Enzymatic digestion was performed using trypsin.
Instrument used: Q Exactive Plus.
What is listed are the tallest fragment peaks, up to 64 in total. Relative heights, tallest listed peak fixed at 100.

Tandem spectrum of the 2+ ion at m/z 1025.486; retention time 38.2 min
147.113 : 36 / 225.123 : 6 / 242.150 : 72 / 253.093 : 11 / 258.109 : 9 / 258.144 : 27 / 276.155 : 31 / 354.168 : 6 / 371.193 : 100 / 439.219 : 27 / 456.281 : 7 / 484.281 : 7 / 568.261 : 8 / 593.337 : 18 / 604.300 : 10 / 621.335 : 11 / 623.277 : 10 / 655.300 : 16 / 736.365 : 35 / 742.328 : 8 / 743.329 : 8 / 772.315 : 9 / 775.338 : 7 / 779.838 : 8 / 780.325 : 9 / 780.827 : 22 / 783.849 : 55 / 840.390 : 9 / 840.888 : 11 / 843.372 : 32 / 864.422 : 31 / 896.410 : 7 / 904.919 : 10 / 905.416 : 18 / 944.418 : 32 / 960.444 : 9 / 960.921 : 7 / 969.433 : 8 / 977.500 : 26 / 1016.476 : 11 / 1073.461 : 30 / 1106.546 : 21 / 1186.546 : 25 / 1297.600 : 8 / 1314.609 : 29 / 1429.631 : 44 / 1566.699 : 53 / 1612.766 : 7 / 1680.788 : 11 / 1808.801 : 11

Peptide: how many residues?
17 residues.

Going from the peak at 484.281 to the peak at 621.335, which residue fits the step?
A gap of 137.054 fits histidine (H), residue mass 137.059.

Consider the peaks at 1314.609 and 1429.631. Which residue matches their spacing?
The residue mass of aspartate (D) is 115.027, which matches the gap of 115.022.

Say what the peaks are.
371.193: b3+, 242.150: b2+, 783.849: y13++, 1566.699: y13+, 1429.631: y12+, 147.113: y1+, 736.365: b6+, 843.372: y7+, 944.418: y8+, 864.422: b7+, 276.155: y2+, 1073.461: y9+, 1314.609: y11+, 258.144: y2-H2O+, 439.219: y3+, 977.500: b8+, 1186.546: y10+, 1106.546: b9+, 593.337: a5+, 905.416: y15++ M+1, 1016.476: prec-H2O++, 840.888: y14++ M+1, 253.093: internal-HD, 621.335: b5+, 604.300: b10++, 904.919: y15++, 258.109: internal-QE, 840.390: y14++, 742.328: y6+, 568.261: y4+, 775.338: y13-NH3++, 456.281: a4+, 484.281: b4+, 225.123: b2-NH3+, 354.168: b3-NH3+

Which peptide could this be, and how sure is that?
IQEIHDQLETTSSEYEK - high

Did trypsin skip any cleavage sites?
No missed sites.

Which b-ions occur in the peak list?
b2, b3, b4, b5, b6, b7, b8, b9 and b10.